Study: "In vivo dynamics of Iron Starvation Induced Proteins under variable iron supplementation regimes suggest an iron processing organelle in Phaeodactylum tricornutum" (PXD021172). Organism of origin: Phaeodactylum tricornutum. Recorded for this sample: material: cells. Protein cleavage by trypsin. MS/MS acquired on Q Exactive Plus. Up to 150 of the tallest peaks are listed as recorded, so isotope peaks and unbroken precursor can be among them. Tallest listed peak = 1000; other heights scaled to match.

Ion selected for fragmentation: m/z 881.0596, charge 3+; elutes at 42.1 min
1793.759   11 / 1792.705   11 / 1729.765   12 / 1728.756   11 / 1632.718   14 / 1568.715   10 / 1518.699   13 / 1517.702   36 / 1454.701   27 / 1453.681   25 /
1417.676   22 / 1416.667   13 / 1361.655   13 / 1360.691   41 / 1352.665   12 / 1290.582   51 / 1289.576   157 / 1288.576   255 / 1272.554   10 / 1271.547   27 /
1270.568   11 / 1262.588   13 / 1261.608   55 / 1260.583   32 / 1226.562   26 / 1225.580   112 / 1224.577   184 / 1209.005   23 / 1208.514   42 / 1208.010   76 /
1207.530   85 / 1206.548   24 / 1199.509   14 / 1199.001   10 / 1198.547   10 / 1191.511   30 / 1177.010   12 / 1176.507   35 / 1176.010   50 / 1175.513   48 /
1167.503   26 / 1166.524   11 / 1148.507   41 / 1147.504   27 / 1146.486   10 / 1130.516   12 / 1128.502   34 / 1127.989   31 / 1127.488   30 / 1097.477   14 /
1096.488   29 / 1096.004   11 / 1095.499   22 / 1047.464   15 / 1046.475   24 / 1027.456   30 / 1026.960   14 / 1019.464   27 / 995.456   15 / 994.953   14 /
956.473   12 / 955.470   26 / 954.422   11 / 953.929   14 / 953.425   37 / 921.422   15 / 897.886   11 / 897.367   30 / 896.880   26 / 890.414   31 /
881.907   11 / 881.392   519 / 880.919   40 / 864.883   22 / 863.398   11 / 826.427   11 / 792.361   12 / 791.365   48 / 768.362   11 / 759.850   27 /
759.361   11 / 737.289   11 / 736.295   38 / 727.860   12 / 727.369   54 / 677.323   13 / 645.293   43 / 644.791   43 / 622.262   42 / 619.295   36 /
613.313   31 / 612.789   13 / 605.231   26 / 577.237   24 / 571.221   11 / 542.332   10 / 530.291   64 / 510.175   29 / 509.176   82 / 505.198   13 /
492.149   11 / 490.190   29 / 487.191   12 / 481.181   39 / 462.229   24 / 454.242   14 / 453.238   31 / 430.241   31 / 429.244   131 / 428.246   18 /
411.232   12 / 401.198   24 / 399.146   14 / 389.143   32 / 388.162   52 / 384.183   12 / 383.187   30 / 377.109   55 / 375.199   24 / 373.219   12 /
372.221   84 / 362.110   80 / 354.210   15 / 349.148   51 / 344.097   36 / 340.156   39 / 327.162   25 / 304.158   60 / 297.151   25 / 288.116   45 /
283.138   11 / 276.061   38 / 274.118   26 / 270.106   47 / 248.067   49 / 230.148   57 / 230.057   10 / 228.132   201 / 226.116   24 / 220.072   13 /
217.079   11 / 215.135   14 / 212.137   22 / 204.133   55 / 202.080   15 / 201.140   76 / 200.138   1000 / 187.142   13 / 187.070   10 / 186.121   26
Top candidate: [+57.0215]-GIC[+57.0215]SNFLC[+57.0215]DTKPGDEVNM[+15.9949]TGPAGK
Match confidence: more likely than not
Neutral mass: 2640.157 Da
Interpreted peaks: 204.133 (y2) | 372.221 (y4) | 429.244 (y5) | 530.291 (y6) | 677.323 (y7) | 791.365 (y8) | 1019.464 (y10) | 1191.511 (y12) | 1288.576 (y13) | 644.791 (y13^2) | 1416.667 (y14) | 1517.702 (y15) | 759.361 (y15^2) | 1632.718 (y16) | 896.880 (y17^2) | 953.425 (y18^2) | 1026.960 (y19^2) | 1127.488 (y21^2) | 1207.530 (y22^2) | 228.132 (b2) | 388.162 (b3) | 736.295 (b6) | 186.121 (y2-H2O) | 354.210 (y4-H2O) | 727.369 (y8-CH4SO) | 955.470 (y10-CH4SO) | 1224.577 (y13-CH4SO) | 1270.568 (y13-H2O) | 1271.547 (y13-NH3) | 612.789 (y13-CH4SO^2) | 1352.665 (y14-CH4SO) | 1095.499 (y21-CH4SO^2) | 1175.513 (y22-CH4SO^2) | 1199.001 (y22-NH3^2) | 571.221 (b5-H2O) | 200.138 (a2) | 202.080 (int SN) | 212.137 (int TK-H2O) | 217.079 (int DT) | 220.072 (int C[+57.0215]S-CO) | 226.116 (int GPA) | 230.057 (int C[+57.0215]S-H2O) | 230.148 (int TK) | 248.067 (int C[+57.0215]S) | 270.106 (int PGD) | 274.118 (int IC[+57.0215]) | 276.061 (int C[+57.0215]D) | 283.138 (int GPAG) | 327.162 (int TGPA) | 344.097 (int C[+57.0215]SN-H2O) | 349.148 (int SNF) | 362.110 (int C[+57.0215]SN) | 375.199 (int NFL) | 377.109 (int C[+57.0215]DT) | 389.143 (int LC[+57.0215]D) | 399.146 (int PGDE) | 462.229 (int SNFL) | 490.190 (int LC[+57.0215]DT) | 509.176 (int C[+57.0215]SNF) | 201.140 (a2+i) | 510.175 (int C[+57.0215]SNF+i) | 645.293 (y13^2+i) | 953.929 (y18^2+i) | 954.422 (y18^2+2i) | 956.473 (y10-CH4SO+i) | 1027.456 (y19^2+i) | 1096.004 (y21-CH4SO^2+i) | 1127.989 (y21^2+i) | 1176.010 (y22-CH4SO^2+i) | 1176.507 (y22-CH4SO^2+2i) | 1177.010 (y22-CH4SO^2+3i) | 1199.509 (y22-NH3^2+i) | 1225.580 (y13-CH4SO+i) | 1272.554 (y13-NH3+i) | 1289.576 (y13+i) | 1290.582 (y13+2i) | 1518.699 (y15+i)